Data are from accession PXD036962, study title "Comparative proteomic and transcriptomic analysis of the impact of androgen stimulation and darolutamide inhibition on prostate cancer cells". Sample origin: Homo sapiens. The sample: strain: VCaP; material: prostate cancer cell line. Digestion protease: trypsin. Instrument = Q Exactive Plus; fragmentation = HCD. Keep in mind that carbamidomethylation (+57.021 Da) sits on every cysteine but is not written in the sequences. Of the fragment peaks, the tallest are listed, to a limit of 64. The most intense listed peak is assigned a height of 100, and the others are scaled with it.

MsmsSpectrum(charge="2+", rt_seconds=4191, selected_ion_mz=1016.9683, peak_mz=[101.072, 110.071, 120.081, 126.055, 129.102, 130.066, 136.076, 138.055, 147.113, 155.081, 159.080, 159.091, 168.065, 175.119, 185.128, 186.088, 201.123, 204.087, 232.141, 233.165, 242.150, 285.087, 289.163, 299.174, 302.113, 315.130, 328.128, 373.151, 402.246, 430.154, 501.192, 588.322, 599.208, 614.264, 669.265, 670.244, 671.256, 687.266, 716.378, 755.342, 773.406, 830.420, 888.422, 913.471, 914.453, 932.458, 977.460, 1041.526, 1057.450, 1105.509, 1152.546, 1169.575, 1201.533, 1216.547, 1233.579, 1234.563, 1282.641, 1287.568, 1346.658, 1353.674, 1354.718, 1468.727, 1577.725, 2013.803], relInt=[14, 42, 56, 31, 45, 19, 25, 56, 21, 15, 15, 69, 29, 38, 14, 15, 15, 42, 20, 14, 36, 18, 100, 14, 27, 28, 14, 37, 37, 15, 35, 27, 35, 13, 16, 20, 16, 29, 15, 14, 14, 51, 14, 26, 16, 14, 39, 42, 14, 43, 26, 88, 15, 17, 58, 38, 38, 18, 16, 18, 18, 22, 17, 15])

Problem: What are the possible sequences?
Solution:
1. WDAENAIQQM[+15.9949]GGQWLGGR: near certain

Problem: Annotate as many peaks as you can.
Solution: y3 at 289.163, y11-CH4SO at 1169.575, imm(W) at 159.091, y11 at 1233.579, y8 at 830.420, y10 at 1105.509, y10-CH4SO at 1041.526, y9 at 977.460, y1 at 175.119, y4 at 402.246, b3 at 373.151, b5-NH3 at 599.208, b6 at 687.266, AEN internal at 315.130, y5 at 588.322, b2 at 302.113, y2 at 232.141, b6-NH3 at 670.244, y11-NH3 at 1216.547, b6-H2O at 669.265, y12 at 1346.658, y6 at 716.378, DAEN internal at 430.154, imm(Q) at 101.072, y7 at 773.406

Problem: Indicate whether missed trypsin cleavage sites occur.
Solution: There are none.